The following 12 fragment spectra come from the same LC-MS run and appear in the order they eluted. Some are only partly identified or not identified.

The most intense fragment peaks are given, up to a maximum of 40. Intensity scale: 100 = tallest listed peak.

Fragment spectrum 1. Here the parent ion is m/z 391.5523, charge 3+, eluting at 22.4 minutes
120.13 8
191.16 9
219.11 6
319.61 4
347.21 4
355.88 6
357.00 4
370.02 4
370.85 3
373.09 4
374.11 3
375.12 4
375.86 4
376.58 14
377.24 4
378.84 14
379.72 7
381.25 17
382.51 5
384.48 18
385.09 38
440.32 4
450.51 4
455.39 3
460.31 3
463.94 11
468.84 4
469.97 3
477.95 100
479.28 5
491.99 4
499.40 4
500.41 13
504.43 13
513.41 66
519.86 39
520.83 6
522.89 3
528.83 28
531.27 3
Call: FATH[+57.0215]GAALTVK, toss-up, 50% or other, toss-up, 50%
Observed mass: 1171.635 Da
Explained peaks: 120.13 is immonium F | 191.16 is a2 | 219.11 is b2 | 347.21 is y3 | 460.31 is y4 | 477.95 is y9^2 | 504.43 is y10-H2O^2 | 513.41 is y10^2 | 531.27 is y5

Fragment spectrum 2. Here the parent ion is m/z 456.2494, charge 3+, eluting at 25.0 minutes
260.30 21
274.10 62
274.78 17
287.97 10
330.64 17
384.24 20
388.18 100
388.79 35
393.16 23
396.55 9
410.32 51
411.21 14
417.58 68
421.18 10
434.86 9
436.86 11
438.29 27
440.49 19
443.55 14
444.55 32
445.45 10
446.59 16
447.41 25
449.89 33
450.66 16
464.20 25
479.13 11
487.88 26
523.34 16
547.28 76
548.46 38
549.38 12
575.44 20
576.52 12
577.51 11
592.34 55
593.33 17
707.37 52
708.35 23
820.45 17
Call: [+57.0215]-RPVHLDQAAFR, very likely, 85% or other, long shot, 15%
Precursor error: -0.1 ppm
Cleavages seen: 7 of 10
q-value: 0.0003
Observed mass: 1365.726 Da
Explained peaks: 274.10 is b4^2 | 330.64 is b5^2 | 388.18 is b6^2 | 393.16 is y3 | 410.32 is b3 | 411.21 is b3+i | 464.20 is y4 | 487.88 is b8^2 | 523.34 is b9^2 | 547.28 is b4 | 592.34 is y5 | 593.33 is y5+i | 707.37 is y6 | 708.35 is y6+i | 820.45 is y7

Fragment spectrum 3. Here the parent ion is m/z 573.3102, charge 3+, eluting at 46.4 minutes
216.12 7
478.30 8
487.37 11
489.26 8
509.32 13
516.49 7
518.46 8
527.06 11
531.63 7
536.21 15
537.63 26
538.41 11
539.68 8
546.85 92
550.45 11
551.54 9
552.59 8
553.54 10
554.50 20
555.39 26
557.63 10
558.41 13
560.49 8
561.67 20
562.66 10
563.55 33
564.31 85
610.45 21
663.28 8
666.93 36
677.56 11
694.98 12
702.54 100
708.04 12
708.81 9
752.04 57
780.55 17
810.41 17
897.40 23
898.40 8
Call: [+57.0215]-TGVAINKPAEFTVDAK, long shot, 25% or other, likely, 75%
Observed mass: 1716.909 Da
Explained peaks: 216.12 is b2 | 489.26 is y9^2 | 553.54 is y10^2 | 610.45 is y11^2 | 663.28 is y6-NH3 | 666.93 is y12^2 | 702.54 is y13^2 | 752.04 is y14^2 | 780.55 is y15^2

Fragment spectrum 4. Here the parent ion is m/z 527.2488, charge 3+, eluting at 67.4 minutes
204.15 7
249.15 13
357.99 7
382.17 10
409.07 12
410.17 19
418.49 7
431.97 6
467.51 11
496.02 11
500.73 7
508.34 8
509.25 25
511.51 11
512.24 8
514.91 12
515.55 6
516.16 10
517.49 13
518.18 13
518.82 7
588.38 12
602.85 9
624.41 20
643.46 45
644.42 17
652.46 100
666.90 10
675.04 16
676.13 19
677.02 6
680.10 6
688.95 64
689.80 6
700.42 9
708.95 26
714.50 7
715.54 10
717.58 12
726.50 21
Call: YIVNVYQISEEGK with a calcium ion in place of two protons (+37.947 Da) (unlocalised), very likely, 90%
Taxon: Rattus norvegicus
Observed mass: 1578.725 Da
Explained peaks: 204.15 is y2 | 249.15 is a2 | 431.97 is b7-H2O^2 | 602.85 is y10^2 | 624.41 is b10^2 | 643.46 is y11-H2O^2 | 652.46 is y11^2 | 688.95 is b11^2 | 708.95 is y12^2 | 717.58 is b12^2

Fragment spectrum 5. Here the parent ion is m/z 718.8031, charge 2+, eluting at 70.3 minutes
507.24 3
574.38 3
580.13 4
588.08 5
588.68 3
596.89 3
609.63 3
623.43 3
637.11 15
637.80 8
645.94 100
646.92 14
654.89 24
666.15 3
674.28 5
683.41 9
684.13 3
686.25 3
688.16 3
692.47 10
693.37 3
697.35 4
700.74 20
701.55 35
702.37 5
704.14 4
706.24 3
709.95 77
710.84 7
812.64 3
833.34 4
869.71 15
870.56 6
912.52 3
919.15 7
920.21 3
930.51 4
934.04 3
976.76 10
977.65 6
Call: unidentified
Observed mass: 1435.592 Da

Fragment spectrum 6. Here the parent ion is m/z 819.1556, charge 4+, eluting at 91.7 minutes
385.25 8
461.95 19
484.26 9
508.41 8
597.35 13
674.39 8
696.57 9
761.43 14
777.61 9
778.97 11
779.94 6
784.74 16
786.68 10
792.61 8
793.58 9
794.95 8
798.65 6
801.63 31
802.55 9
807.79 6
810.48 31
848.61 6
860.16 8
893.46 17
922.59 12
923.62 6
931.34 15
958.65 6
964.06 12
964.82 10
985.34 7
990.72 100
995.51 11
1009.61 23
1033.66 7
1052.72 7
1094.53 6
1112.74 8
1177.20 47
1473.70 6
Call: [+57.0215]-TFPLC[+57.0215]FDDHDPAVIHENASQPEVLVPIR, long shot, 15% or TFPLC[+57.0215]FDDH[+57.0215]DPAVIHENASQPEVLVPIR, long shot, 10% or other, likely, 75%
The peaks do not settle the modification site.
Observed mass: 3272.593 Da
Explained peaks, taking the likeliest candidate: 461.95 is y8^2 | 484.26 is y4 | 597.35 is y5 | 696.57 is y6 | 784.74 is b20^3 | 786.68 is b13^2 or y14-NH3^2 | 794.95 is y14^2 | 860.16 is b22^3 | 893.46 is b23^3 | 922.59 is y8 | 923.62 is y8+i | 964.06 is b25^3 | 985.34 is y18^2 | 1112.74 is b19^2 | 1473.70 is b12

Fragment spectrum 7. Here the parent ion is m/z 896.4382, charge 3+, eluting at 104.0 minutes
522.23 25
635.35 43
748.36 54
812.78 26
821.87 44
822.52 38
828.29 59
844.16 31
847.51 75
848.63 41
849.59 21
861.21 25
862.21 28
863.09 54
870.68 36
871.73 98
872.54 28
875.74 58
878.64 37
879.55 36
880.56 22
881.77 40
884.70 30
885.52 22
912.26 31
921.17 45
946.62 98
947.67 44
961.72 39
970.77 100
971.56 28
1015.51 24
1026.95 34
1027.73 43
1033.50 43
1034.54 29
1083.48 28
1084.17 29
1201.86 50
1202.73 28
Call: [+57.0215]-IYSHDGTDSPPDANDVVVILNNFK, long shot, 15% or IYSH[+57.0215]DGTDSPPDANDVVVILNNFK, long shot, 10% or other, likely, 75%
The peaks do not settle the modification site.
Observed mass: 2686.293 Da
Explained peaks, taking the likeliest candidate: 522.23 is y4 | 635.35 is y5 | 748.36 is y6 | 812.78 is b15-H2O^2 | 821.87 is b15^2 | 828.29 is y15^2 | 847.51 is y7 | 848.63 is y7+i | 871.73 is y16^2 or b16^2 | 921.17 is b17^2 | 946.62 is y8 | 947.67 is y8+i | 1015.51 is b9-H2O | 1026.95 is b19^2 | 1033.50 is b9 | 1034.54 is b9+i | 1083.48 is b20^2

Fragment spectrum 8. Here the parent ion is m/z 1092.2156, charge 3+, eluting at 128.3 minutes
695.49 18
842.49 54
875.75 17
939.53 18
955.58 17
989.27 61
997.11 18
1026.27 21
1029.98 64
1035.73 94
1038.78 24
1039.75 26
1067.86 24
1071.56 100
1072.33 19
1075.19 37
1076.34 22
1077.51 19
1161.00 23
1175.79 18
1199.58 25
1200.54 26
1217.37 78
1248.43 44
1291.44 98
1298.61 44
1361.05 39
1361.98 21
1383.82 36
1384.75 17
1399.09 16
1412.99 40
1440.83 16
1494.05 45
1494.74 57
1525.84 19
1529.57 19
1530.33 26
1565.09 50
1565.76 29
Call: GLPQLGTLGAGNH[+57.0215]YAEIQVVDEIFNEYAAK, long shot, 20% or GLPQLGTLGAGNHYAE[+57.0215]IQVVDEIFNEYAAK, long shot, 15% or other, likely, 65%
The peaks do not settle the modification site.
Observed mass: 3273.625 Da
Explained peaks, taking the likeliest candidate: 695.49 is y6 | 842.49 is y7 | 875.75 is b17^2 or y15-H2O^2 | 939.53 is b18^2 | 955.58 is y8 | 989.27 is b19^2 | 1035.73 is y28^3 | 1038.78 is b20^2 | 1161.00 is b22^2 | 1199.58 is y10 | 1217.37 is b23^2 | 1248.43 is y22^2 | 1298.61 is y11 | 1383.82 is y25^2 | 1494.05 is b27^2 | 1525.84 is y13 | 1529.57 is b28^2 | 1565.09 is b29^2

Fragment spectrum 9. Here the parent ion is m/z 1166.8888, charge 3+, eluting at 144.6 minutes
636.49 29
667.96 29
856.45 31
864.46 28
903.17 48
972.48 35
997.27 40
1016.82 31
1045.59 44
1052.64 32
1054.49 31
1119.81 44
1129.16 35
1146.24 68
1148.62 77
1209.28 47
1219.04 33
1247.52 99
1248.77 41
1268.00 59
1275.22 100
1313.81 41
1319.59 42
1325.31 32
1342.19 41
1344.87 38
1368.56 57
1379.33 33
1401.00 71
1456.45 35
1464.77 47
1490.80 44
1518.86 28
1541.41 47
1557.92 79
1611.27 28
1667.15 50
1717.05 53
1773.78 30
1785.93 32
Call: IEDNLITFVC[+57.0215]ETATSSC[+57.0215]PLVYLDGYTSPGFK at M+1, toss-up, 60% or other, toss-up, 40%
Observed mass: 3497.645 Da (M+1 peak)
Explained peaks: 636.49 is y6 | 667.96 is b11^2 | 856.45 is y8 | 1045.59 is b9 | 1247.52 is y11 | 1401.00 is y25^2 | 1717.05 is y15

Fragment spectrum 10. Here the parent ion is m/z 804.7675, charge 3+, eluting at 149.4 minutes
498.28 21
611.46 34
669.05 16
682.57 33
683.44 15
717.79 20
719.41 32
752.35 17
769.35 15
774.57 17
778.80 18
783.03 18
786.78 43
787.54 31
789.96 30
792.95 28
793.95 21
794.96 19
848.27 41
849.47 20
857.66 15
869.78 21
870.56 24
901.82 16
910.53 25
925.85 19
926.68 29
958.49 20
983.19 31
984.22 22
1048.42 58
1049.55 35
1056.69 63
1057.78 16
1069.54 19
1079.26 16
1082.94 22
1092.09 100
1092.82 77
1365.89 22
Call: [+57.0215]-VVELLADIVQNISLEDSQIEK, long shot, 35% or other, likely, 65%
Observed mass: 2411.281 Da
Explained peaks: 498.28 is b4 | 611.46 is b5 | 682.57 is b6 | 683.44 is b6+i | 719.41 is y6 | 752.35 is y13^2 | 769.35 is a7 | 783.03 is b14^2 | 848.27 is y7 | 901.82 is y16^2 | 910.53 is b8 | 958.49 is y17^2 | 1048.42 is y9 | 1049.55 is y9+i | 1069.54 is b19^2 | 1079.26 is y19^2

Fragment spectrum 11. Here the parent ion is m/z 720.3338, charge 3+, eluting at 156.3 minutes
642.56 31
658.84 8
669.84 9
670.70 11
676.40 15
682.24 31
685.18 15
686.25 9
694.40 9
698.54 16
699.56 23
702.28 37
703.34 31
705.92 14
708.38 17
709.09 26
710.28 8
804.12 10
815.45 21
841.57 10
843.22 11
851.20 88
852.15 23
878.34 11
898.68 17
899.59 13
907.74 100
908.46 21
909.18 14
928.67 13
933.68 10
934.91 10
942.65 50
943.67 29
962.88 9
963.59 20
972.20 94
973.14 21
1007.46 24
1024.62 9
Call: unidentified
Observed mass: 2157.980 Da

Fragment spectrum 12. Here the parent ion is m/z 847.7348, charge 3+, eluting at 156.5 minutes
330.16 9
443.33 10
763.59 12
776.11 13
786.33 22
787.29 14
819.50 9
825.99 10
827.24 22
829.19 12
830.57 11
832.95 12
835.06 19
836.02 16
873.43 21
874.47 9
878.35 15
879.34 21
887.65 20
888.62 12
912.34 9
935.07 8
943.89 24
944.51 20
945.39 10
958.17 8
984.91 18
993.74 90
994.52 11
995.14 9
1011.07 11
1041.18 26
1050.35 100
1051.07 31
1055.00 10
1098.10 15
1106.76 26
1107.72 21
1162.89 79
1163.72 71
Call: TDLLIVLSDVEGLFDSPPGSDDAK plus a calcium ion in place of two protons (+37.947 Da), site not determined, toss-up, 40% or other, toss-up, 60%
Observed mass: 2540.183 Da
Explained peaks: 330.16 is b3 | 443.33 is b4 | 786.33 is y8 | 787.29 is y8+i | 825.99 is b15-H2O^2 | 835.06 is b15^2 or y16-H2O^2 | 873.43 is y9 | 874.47 is y9+i | 878.35 is b16^2 or y17-H2O^2 | 887.65 is y17^2 | 935.07 is y18-H2O^2 | 943.89 is y18^2 | 993.74 is y19^2 | 995.14 is b19-H2O^2 | 1050.35 is y20^2 | 1106.76 is y21^2 | 1162.89 is b22^2 or y22^2

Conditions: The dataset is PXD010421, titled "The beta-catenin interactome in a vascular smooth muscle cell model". The specimen is from Rattus norvegicus. NP-40 lysates immunoprecipitated with anti-beta-catenin or rabbit serum on agarose beads, ammonium hydroxide elution, DTT/iodoacetamide, trypsin digestion; nanoLC C18 60 min gradient, Orbitrap Elite, CID MS/MS in ion trap. Sample details: strain: A10 (ATCC CRL-1476); material: aortic vascular smooth muscle cells; medium: high glucose DMEM with 10% fetal bovine serum; treatment: anti-beta-catenin antibody pull-down; extract: immunoprecipitate eluate. Digested with trypsin. For these measurements the instrument was LTQ Orbitrap Elite and fragmentation was done by CID. The fragment scans are low resolution (about ±0.5 m/z).